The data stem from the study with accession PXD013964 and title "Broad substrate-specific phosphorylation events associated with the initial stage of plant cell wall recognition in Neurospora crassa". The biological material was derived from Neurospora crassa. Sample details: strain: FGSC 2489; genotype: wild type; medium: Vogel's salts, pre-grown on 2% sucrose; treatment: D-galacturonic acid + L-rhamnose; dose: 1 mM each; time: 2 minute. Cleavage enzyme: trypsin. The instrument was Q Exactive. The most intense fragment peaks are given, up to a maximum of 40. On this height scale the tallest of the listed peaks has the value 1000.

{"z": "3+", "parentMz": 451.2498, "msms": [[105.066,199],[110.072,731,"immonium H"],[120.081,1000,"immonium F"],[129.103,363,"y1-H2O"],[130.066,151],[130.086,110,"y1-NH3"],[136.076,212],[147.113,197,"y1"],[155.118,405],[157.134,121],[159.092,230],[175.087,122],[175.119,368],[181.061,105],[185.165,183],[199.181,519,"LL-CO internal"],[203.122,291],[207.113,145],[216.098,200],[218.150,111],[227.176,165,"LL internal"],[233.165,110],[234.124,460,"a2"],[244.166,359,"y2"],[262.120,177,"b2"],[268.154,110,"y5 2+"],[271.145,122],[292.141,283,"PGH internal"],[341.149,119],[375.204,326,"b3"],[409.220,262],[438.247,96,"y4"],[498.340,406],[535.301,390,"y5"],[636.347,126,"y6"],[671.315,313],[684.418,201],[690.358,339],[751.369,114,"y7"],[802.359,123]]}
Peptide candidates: {"NFLLIDTPGHPK": 0.99}
Modified residues: none
Calculated monoisotopic mass: 1350.7296 Da
Precursor mass error: -1.5 ppm
Explained intensity: 53%
Backbone bonds with an ion: 8 of 11
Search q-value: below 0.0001
Source protein: Signal recognition particle receptor subunit beta (NCU08217, Q7S3M6)
Location: 238-249
Order not fixed by the main ion series: N1-F2, G9-H10